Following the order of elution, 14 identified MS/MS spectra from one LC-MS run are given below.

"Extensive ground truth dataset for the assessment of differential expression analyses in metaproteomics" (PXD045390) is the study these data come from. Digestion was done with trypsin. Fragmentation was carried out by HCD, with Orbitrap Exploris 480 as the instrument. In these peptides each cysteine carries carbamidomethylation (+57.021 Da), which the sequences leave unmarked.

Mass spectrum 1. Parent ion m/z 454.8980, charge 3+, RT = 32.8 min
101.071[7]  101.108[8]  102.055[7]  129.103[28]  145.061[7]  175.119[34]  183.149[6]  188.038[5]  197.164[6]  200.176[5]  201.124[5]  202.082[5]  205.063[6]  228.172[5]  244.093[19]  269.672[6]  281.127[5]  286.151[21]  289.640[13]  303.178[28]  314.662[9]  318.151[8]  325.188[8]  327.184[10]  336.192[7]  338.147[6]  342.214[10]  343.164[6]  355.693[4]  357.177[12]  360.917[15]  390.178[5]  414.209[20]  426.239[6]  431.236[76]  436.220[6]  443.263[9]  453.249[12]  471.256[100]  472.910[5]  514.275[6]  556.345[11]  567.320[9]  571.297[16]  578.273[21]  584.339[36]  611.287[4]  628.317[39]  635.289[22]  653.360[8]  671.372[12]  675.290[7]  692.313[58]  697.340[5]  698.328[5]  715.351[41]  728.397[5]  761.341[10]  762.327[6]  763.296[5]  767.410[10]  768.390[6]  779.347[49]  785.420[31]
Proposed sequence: KVNELSGGM[Oxidation]QQR (confidence 99%)
Mass error: +0.0 ppm
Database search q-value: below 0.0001
Order not fixed by the main ion series: K1-V2
Fragment matches:
- 175.119: y1 +R
- 303.178: y2 +Q
- 431.236: y3 +Q
- 578.273: y4 +M[Oxidation]
- 289.640: y4++
- 635.289: y5 +G
- 318.151: y5++
- 692.313: y6 +G
- 779.347: y7 +S
- 390.178: y7++
- 228.172: b2 +KV
- 342.214: b3 +N
- 471.256: b4 +E
- 584.339: b5 +L
- 671.372: b6 +S
- 336.192: b6++
- 728.397: b7 +G
- 785.420: b8 +G
- 286.151: y2-NH3
- 414.209: y3-NH3
- 514.275: y4-CH4SO
- 281.127: y4-NH3++
- 571.297: y5-CH4SO
- 628.317: y6-CH4SO
- 675.290: y6-NH3
- 338.147: y6-NH3++
- 715.351: y7-CH4SO
- 761.341: y7-H2O
- 762.327: y7-NH3
- 325.188: b3-NH3
- 453.249: b4-H2O
- 567.320: b5-NH3
- 653.360: b6-H2O
- 327.184: b6-H2O++
- 355.693: b7-H2O++
- 767.410: b8-H2O
- 768.390: b8-NH3
- 101.108: a1
- 200.176: a2
- 443.263: a4
- 556.345: a5
- 145.061: internal-SG
- 201.124: internal-LS
- 202.082: internal-SGG
- 205.063: internal-GM[Oxidation]
- 244.093: internal-NE
- 343.164: internal-VNE
- 357.177: internal-NEL
- 101.071: imm. Q
- 102.055: imm. E

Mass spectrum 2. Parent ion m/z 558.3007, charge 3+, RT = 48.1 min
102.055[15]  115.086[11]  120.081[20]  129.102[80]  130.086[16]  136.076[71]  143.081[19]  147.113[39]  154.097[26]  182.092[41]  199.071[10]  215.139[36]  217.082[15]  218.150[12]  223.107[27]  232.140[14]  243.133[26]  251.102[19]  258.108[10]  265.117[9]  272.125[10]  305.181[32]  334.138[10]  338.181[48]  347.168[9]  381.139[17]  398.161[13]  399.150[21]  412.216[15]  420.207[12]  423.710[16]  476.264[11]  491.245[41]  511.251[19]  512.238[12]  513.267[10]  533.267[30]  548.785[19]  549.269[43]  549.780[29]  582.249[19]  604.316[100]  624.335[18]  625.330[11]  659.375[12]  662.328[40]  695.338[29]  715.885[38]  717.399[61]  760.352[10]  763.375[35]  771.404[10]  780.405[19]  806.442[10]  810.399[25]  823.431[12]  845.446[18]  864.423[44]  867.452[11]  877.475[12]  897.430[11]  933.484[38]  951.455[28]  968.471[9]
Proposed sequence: IEGPDKGVAFTPEGKK (confidence 90%)
Mass error: -1.7 ppm
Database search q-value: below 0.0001
Order not fixed by the main ion series: G3-D5, K6-V8, T11-K15
Fragment matches:
- 147.113: y1 +K
- 659.375: y6
- 806.442: y7 +F
- 877.475: y8 +A
- 715.885: y14++
- 780.405: y15++ +E
- 243.133: b2 +IE
- 512.238: b5 +GPD
- 867.452: b9
- 129.102: y1-H2O
- 130.086: y1-NH3
- 771.404: y15-H2O++
- 549.780: b11-NH3++
- 662.328: b13-H2O++
- 215.139: a2
- 399.150: internal-EGPD
- 412.216: internal-PEGK
- 102.055: imm. E
- 120.081: imm. F
Likely co-fragmented peptide: AAEQLASVDGR/2 at m/z 558.78, with b2 143.081, y2 232.140, b3 272.125, y3 347.168, b5 513.267, y5 533.267, y8 845.446

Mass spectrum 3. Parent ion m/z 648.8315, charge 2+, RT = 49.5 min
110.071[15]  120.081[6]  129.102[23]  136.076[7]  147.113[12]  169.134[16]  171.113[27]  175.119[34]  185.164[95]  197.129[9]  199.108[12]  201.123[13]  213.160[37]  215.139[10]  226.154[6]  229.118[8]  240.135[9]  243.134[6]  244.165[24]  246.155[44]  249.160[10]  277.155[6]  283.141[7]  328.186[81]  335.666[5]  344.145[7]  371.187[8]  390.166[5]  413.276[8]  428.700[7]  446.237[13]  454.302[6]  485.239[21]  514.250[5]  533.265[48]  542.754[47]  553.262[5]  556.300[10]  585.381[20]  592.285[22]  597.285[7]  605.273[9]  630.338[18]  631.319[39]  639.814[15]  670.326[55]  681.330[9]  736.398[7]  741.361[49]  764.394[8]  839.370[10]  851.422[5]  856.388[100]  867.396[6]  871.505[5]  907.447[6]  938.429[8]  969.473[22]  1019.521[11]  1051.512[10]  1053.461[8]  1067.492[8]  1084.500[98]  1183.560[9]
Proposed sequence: LVDIDAHSAEAR (confidence 99%)
Mass error: +1.1 ppm
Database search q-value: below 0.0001
Order not fixed by the main ion series: A9-E10
Fragment matches:
- 175.119: y1 +R
- 246.155: y2 +A
- 446.237: y4 +AE
- 533.265: y5 +S
- 670.326: y6 +H
- 335.666: y6++
- 741.361: y7 +A
- 371.187: y7++
- 856.388: y8 +D
- 428.700: y8++
- 969.473: y9 +I
- 485.239: y9++
- 1084.500: y10 +D
- 542.754: y10++
- 1183.560: y11 +V
- 592.285: y11++
- 213.160: b2 +LV
- 328.186: b3 +D
- 556.300: b5 +ID
- 764.394: b7 +AH
- 851.422: b8 +S
- 1051.512: b10 +AE
- 839.370: y8-NH3
- 185.164: a2
- 736.398: a7
- 639.814: p-H2O++
- 201.123: internal-DI-CO
- 229.118: internal-DI
- 344.145: internal-DID
- 110.071: imm. H

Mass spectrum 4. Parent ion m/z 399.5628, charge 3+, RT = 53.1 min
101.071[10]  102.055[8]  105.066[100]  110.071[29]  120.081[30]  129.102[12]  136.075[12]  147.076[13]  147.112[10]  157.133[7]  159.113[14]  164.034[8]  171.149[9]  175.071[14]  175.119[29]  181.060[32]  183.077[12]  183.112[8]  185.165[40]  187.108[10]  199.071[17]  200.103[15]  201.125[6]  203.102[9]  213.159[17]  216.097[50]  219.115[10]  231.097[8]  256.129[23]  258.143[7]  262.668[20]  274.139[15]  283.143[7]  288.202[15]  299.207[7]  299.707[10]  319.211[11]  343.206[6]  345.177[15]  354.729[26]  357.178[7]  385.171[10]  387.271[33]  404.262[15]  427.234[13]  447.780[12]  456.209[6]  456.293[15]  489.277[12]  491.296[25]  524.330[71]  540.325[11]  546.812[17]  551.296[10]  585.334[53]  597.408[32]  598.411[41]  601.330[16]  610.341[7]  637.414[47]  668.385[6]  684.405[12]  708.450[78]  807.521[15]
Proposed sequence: SQSSVALHVLR (confidence 99%)
Mass error: -0.6 ppm
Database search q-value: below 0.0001
Order not fixed by the main ion series: S1-Q2
Fragment matches:
- 175.119: y1 +R
- 288.202: y2 +L
- 387.271: y3 +V
- 524.330: y4 +H
- 262.668: y4++
- 637.414: y5 +L
- 319.211: y5++
- 708.450: y6 +A
- 354.729: y6++
- 807.521: y7 +V
- 404.262: y7++
- 447.780: y8++ +S
- 491.296: y9++ +S
- 216.097: b2 +SQ
- 546.812: y10-NH3++
- 199.071: b2-NH3
- 147.076: internal-SS-CO
- 159.113: internal-SV-CO
- 175.071: internal-SS
- 185.165: internal-VL-CO
- 187.108: internal-SV
- 213.159: internal-VL
- 256.129: internal-SSV-H2O
- 258.143: internal-SVA
- 274.139: internal-SSV
- 345.177: internal-SSVA
- 101.071: imm. Q
- 110.071: imm. H

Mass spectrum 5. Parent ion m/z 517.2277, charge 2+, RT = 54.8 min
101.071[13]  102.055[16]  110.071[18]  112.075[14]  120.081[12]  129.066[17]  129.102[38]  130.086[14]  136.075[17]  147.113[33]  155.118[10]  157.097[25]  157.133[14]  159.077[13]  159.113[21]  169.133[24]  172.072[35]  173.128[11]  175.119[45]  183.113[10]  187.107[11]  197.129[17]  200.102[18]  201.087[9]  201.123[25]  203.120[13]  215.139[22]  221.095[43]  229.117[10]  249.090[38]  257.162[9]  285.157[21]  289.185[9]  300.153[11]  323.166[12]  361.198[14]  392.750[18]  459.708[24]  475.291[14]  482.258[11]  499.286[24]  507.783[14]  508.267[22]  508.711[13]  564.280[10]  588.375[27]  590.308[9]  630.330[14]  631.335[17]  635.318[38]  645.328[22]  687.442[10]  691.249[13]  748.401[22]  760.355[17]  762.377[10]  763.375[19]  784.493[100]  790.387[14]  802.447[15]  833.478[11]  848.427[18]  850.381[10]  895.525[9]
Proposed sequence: DGTDHFWR (confidence 99%)
Mass error: -0.5 ppm
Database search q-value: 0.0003
Order not fixed by the main ion series: D1-T3
Fragment matches:
- 175.119: y1 +R
- 361.198: y2 +W
- 508.267: y3 +F
- 645.328: y4 +H
- 323.166: y4++
- 760.355: y5 +D
- 508.711: p-NH3++
- 110.071: imm. H
- 120.081: imm. F

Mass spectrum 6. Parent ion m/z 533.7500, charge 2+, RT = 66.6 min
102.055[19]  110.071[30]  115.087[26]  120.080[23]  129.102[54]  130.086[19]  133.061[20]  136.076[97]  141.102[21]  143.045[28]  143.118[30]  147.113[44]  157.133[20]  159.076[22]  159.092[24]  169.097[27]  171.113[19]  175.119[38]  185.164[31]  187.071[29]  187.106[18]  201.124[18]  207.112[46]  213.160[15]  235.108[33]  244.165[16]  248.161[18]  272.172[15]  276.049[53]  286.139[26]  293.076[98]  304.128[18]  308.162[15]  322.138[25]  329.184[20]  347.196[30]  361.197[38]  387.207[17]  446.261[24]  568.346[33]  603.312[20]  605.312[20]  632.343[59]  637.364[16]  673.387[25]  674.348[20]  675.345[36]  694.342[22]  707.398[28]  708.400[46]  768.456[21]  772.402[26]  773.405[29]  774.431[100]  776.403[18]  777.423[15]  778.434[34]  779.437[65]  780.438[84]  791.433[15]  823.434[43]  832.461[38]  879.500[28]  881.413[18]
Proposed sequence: DCM[Oxidation]LAALEK (confidence 90%)
Mass error: +1.9 ppm
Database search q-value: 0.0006
Order not fixed by the main ion series: D1-C2, M3-E8
Fragment matches:
- 147.113: y1 +K
- 791.433: y7
- 129.102: y1-H2O
- 130.086: y1-NH3
- 102.055: imm. E

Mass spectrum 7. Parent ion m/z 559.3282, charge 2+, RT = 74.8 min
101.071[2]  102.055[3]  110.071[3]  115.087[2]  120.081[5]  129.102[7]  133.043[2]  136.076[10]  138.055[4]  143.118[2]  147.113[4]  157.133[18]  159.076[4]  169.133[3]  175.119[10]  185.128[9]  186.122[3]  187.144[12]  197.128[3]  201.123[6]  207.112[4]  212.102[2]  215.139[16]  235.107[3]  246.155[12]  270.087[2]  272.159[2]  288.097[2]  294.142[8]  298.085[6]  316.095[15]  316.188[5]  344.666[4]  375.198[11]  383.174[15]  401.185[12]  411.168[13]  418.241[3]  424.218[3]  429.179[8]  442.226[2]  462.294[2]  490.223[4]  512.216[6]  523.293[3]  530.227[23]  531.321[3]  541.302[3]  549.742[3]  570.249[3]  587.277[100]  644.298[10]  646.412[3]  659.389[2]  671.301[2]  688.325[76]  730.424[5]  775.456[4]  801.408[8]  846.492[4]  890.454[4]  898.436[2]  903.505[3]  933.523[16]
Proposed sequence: ALSAEAITTLK (confidence 90%)
Mass error: +2.5 ppm
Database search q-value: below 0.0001
Protein: Uncharacterized protein (pRL90209, Q1M946)
Organism: Rhizobium johnstonii
Order not fixed by the main ion series: A1-L2, A6-I7, T8-L10
Fragment matches:
- 147.113: y1 +K
- 462.294: y4 +TTL
- 646.412: y6 +AI
- 775.456: y7 +E
- 846.492: y8 +A
- 933.523: y9 +S
- 185.128: b2 +AL
- 272.159: b3 +S
- 129.102: y1-H2O
- 157.133: a2
- 102.055: imm. E
Likely co-fragmented peptide: DLCAQLGVSR/2 at m/z 559.78, with y1 175.119, y4 418.241, y5 531.321, y7 730.424, y8 890.454

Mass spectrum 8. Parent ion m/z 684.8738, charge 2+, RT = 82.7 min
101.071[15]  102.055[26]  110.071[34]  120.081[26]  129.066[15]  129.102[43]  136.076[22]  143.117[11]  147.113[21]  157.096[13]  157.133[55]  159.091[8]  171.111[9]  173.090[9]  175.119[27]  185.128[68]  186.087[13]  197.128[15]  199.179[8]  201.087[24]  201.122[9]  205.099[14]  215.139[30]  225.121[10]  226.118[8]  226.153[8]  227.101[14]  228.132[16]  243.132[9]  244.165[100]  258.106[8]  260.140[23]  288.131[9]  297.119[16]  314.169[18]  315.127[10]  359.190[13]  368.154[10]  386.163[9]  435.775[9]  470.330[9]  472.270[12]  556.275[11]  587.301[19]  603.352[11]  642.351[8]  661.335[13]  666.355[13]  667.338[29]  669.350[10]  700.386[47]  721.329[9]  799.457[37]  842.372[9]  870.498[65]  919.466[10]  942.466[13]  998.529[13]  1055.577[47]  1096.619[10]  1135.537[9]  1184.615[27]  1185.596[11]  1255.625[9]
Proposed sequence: LAEGQAVIDLDPK (confidence 99%)
Mass error: +2.5 ppm
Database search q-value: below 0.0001
Order not fixed by the main ion series: L1-A2, G4-Q5
Fragment matches:
- 147.113: y1 +K
- 244.165: y2 +P
- 359.190: y3 +D
- 472.270: y4 +L
- 587.301: y5 +D
- 700.386: y6 +I
- 799.457: y7 +V
- 870.498: y8 +A
- 1055.577: y10 +GQ
- 1184.615: y11 +E
- 185.128: b2 +LA
- 314.169: b3 +E
- 669.350: b7
- 129.102: y1-H2O
- 226.153: y2-H2O
- 157.133: a2
- 143.117: internal-AV-CO
- 171.111: internal-AV
- 173.090: internal-AE-CO
- 186.087: internal-GQ
- 201.087: internal-AE
- 258.106: internal-AEG
- 297.119: internal-EGQ-H2O
- 315.127: internal-EGQ
- 101.071: imm. Q
- 102.055: imm. E

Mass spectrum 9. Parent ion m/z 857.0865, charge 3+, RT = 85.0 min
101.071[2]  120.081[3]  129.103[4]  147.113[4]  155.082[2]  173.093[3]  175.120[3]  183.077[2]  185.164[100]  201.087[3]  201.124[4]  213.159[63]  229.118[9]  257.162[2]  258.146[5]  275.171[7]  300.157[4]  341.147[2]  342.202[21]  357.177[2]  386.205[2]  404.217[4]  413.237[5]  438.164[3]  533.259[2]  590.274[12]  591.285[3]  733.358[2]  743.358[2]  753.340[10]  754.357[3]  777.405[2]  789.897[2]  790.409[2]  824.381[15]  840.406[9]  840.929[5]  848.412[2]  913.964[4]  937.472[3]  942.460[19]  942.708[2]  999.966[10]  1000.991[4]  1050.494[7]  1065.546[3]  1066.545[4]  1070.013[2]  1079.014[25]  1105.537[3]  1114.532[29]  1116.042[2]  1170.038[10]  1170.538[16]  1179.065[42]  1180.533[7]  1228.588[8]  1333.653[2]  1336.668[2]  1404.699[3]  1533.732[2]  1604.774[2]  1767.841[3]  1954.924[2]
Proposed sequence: IVEAGTDGFTLERDQIAYGEEQK (confidence 99%)
Mass error: +1.3 ppm
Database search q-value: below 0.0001
Protein: Ribosome maturation factor RimP (rimP, Q1MN36)
Organism: Rhizobium johnstonii
Order not fixed by the main ion series: D14-Q15
Fragment matches:
- 147.113: y1 +K
- 275.171: y2 +Q
- 404.217: y3 +E
- 533.259: y4 +E
- 590.274: y5 +G
- 753.340: y6 +Y
- 824.381: y7 +A
- 937.472: y8 +I
- 1180.533: y10 +DQ
- 1336.668: y11 +R
- 733.358: y12++ +E
- 789.897: y13++ +L
- 840.406: y14++ +T
- 913.964: y15++ +F
- 942.460: y16++ +G
- 999.966: y17++ +D
- 1050.494: y18++ +T
- 1079.014: y19++ +G
- 1114.532: y20++ +A
- 1179.065: y21++ +E
- 1228.588: y22++ +V
- 213.159: b2 +IV
- 342.202: b3 +E
- 413.237: b4 +A
- 743.358: b8
- 129.103: y1-H2O
- 257.162: y2-H2O
- 258.146: y2-NH3
- 386.205: y3-H2O
- 1070.013: y19-H2O++
- 1105.537: y20-H2O++
- 1170.038: y21-H2O++
- 1170.538: y21-NH3++
- 185.164: a2
- 173.093: internal-EA-CO
- 183.077: internal-EA-H2O
- 201.087: internal-EA
- 201.124: internal-VE-CO
- 229.118: internal-VE
- 300.157: internal-VEA
- 357.177: internal-DQI
- 101.071: imm. Q
- 120.081: imm. F

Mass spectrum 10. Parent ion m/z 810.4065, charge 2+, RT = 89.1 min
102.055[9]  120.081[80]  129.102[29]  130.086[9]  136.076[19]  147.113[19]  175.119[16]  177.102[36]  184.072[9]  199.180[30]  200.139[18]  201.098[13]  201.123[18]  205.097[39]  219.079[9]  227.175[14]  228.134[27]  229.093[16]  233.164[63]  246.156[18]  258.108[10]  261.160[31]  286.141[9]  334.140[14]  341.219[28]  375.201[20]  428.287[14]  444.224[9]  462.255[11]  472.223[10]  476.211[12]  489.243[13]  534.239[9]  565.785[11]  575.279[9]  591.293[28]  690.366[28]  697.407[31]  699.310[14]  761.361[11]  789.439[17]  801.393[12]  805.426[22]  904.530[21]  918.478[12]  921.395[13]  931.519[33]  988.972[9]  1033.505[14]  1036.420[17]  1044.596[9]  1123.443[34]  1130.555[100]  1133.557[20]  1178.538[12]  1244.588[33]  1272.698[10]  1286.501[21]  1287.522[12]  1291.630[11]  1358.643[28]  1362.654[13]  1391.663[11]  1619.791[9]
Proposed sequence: FINNPDEVVEDTVK selected as M+1 (confidence 90%)
Order not fixed by the main ion series: F1-I2, D11-V13
Fragment matches:
- 147.113: y1 +K
- 462.255: y4 +DTV
- 591.293: y5 +E
- 690.366: y6 +V
- 789.439: y7 +V
- 918.478: y8 +E
- 1033.505: y9 +D
- 1130.555: y10 +P
- 565.785: y10++
- 1244.588: y11 +N
- 1358.643: y12 +N
- 261.160: b2 +FI
- 375.201: b3 +N
- 489.243: b4 +N
- 129.102: y1-H2O
- 130.086: y1-NH3
- 472.223: b4-NH3
- 233.164: a2
- 801.393: p-NH3++
- 200.139: internal-IN-CO
- 201.098: internal-NN-CO
- 201.123: internal-TV
- 228.134: internal-IN
- 229.093: internal-NN
- 102.055: imm. E
- 120.081: imm. F

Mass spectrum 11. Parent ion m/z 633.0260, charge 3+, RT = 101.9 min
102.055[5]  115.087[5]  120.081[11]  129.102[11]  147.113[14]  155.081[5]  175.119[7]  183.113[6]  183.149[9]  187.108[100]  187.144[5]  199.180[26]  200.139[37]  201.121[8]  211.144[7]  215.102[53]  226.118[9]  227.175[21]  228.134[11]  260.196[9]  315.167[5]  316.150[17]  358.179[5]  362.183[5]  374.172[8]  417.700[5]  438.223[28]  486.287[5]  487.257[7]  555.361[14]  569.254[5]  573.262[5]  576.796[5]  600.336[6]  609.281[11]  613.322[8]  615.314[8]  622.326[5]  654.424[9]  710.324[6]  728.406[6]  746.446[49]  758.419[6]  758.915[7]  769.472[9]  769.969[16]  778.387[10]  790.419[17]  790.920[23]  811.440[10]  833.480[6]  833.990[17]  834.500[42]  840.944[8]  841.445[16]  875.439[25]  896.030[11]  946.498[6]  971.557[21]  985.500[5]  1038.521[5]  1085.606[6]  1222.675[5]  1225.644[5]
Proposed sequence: IIISAGVPLGTPGATNM[Oxidation]IR (confidence 90%)
Mass error: +3.1 ppm
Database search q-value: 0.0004
Order not fixed by the main ion series: I3-V7, P8-T11, G13-I18
Fragment matches:
- 175.119: y1 +R
- 778.387: y7
- 875.439: y8 +P
- 438.223: y8++
- 622.326: y12++
- 227.175: b2 +II
- 654.424: b7
- 811.440: y8-CH4SO
- 1225.644: y12-H2O
- 613.322: y12-H2O++
- 199.180: a2

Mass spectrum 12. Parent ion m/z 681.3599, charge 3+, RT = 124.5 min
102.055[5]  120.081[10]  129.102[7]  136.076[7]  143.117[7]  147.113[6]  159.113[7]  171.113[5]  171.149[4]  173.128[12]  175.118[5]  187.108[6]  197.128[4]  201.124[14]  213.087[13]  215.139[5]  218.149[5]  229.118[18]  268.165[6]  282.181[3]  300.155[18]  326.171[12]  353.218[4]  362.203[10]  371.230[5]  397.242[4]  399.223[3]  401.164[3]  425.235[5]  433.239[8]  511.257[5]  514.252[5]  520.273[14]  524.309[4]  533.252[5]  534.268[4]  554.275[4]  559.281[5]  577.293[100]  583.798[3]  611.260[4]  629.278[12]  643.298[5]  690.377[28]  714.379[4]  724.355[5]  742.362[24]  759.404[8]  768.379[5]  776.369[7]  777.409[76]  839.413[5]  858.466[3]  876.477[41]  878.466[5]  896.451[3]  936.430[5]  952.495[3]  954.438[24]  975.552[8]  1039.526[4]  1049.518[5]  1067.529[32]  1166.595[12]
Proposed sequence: LDAVDDLPDLVVSLGSAGSAK (confidence 99%)
Mass error: -0.0 ppm
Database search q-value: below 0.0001
Order not fixed by the main ion series: L1-D2, G18-S19
Fragment matches:
- 147.113: y1 +K
- 218.149: y2 +A
- 362.203: y4 +GS
- 433.239: y5 +A
- 520.273: y6 +S
- 577.293: y7 +G
- 690.377: y8 +L
- 777.409: y9 +S
- 876.477: y10 +V
- 975.552: y11 +V
- 229.118: b2 +LD
- 300.155: b3 +A
- 399.223: b4 +V
- 514.252: b5 +D
- 629.278: b6 +D
- 742.362: b7 +L
- 839.413: b8 +P
- 954.438: b9 +D
- 1067.529: b10 +L
- 1166.595: b11 +V
- 129.102: y1-H2O
- 559.281: y7-H2O
- 759.404: y9-H2O
- 858.466: y10-H2O
- 611.260: b6-H2O
- 724.355: b7-H2O
- 936.430: b9-H2O
- 1049.518: b10-H2O
- 201.124: a2
- 371.230: a4
- 1039.526: a10
- 143.117: internal-AV-CO
- 159.113: internal-VS-CO
- 171.113: internal-AV
- 187.108: internal-VS
- 213.087: internal-PD
- 326.171: internal-DLP
- 401.164: internal-DAVD
- 524.309: internal-PDLVV

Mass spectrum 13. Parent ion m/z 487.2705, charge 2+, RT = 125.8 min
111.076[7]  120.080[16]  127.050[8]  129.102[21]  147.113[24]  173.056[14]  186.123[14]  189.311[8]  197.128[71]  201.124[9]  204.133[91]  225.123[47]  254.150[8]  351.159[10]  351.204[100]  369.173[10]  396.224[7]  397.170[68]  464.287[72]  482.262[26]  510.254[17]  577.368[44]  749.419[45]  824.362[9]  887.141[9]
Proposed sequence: [Gln->pyro-Glu]-QLGDILFGK (confidence 99%)
Mass error: -1.6 ppm
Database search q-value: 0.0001
Order not fixed by the main ion series: Q1-L2, G3-D4
Fragment matches:
- 147.113: y1 +K
- 204.133: y2 +G
- 351.204: y3 +F
- 464.287: y4 +L
- 577.368: y5 +I
- 749.419: y7 +GD
- 225.123: b2 +[Gln->pyro-Glu]-QL
- 397.170: b4 +GD
- 510.254: b5 +I
- 129.102: y1-H2O
- 186.123: y2-H2O
- 197.128: a2
- 254.150: a3
- 482.262: a5
- 173.056: internal-GD
- 120.080: imm. F

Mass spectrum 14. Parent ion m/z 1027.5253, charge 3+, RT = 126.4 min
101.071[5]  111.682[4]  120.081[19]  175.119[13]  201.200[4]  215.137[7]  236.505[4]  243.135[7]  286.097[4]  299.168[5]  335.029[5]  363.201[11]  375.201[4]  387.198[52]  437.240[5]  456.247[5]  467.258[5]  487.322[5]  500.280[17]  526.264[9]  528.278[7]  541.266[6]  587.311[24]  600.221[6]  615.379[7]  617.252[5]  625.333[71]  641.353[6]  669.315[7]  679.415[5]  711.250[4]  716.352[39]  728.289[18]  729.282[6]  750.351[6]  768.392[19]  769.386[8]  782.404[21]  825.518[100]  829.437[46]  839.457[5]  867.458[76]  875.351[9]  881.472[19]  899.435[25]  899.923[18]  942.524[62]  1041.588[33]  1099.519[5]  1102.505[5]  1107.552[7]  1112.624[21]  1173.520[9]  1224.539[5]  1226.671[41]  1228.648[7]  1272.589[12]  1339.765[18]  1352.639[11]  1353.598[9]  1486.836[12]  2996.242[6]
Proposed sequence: IEPPPAYVPDTDNGQFLNAVILESLPDR (confidence 99%)
Mass error: +1.2 ppm
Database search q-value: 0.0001
Order not fixed by the main ion series: I1-E2, P5-Y7, P9-Q15, P26-D27
Fragment matches:
- 175.119: y1 +R
- 387.198: y3 +PD
- 500.280: y4 +L
- 587.311: y5 +S
- 716.352: y6 +E
- 829.437: y7 +L
- 942.524: y8 +I
- 1041.588: y9 +V
- 1112.624: y10 +A
- 1226.671: y11 +N
- 1339.765: y12 +L
- 1486.836: y13 +F
- 1107.552: y20++
- 243.135: b2 +IE
- 437.240: b4 +PP
- 768.392: b7 +PAY
- 867.458: b8 +V
- 215.137: a2
- 299.168: internal-LNA
- 363.201: internal-PPPA
- 375.201: internal-FLN
- 526.264: internal-PPPAY
- 528.278: internal-PPAYV
- 600.221: internal-PDTDNG
- 625.333: internal-PPPAYV
- 101.071: imm. Q
- 120.081: imm. F